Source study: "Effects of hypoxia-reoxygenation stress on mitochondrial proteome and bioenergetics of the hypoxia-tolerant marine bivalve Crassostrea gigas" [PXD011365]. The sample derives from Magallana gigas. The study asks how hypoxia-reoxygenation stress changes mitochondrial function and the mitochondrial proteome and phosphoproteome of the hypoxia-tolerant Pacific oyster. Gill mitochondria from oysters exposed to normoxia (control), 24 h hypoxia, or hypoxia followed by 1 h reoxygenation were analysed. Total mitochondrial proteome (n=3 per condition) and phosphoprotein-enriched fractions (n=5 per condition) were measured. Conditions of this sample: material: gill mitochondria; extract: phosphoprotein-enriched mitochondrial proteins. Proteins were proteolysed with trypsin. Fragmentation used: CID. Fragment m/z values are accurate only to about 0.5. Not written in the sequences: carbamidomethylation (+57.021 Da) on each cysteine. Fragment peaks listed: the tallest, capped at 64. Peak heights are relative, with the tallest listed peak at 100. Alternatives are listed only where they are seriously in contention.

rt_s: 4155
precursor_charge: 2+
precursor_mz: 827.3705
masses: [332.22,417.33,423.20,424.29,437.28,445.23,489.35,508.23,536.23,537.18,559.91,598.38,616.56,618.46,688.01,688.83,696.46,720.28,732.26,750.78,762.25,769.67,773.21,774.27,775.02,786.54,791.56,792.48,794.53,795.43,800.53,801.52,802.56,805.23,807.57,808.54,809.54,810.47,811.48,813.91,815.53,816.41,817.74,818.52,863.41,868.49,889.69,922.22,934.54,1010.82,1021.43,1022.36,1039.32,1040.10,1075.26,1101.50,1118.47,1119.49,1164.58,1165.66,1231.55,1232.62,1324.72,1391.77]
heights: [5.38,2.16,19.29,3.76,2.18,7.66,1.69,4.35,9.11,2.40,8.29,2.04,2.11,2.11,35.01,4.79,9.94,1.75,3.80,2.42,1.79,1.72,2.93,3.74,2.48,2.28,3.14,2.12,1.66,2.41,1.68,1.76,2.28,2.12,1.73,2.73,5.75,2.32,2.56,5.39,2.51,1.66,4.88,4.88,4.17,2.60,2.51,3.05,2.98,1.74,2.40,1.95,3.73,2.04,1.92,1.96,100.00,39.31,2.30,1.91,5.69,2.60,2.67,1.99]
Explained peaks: {"618.46": "y5", "732.26": "y6", "863.41": "y7", "934.54": "y8", "1021.43": "y9", "1118.47": "y10", "559.91": "y10(2+)", "1231.55": "y11", "696.46": "y12(2+)", "423.20": "b3", "536.23": "b4", "922.22": "b8", "773.21": "b7-H2O", "508.23": "a4", "424.29": "b3 iso1", "537.18": "b4 iso1", "1022.36": "y9 iso1", "1119.49": "y10 iso1", "1232.62": "y11 iso1"}
Shortlist:
1) YVCIPSAMNEGQER - 99%
Monoisotopic mass: 1652.7287 Da
Error: -1.3 ppm
Share of listed intensity explained: 59%
Cleavages seen: 8 of 13
Observed mass: 1652.726 Da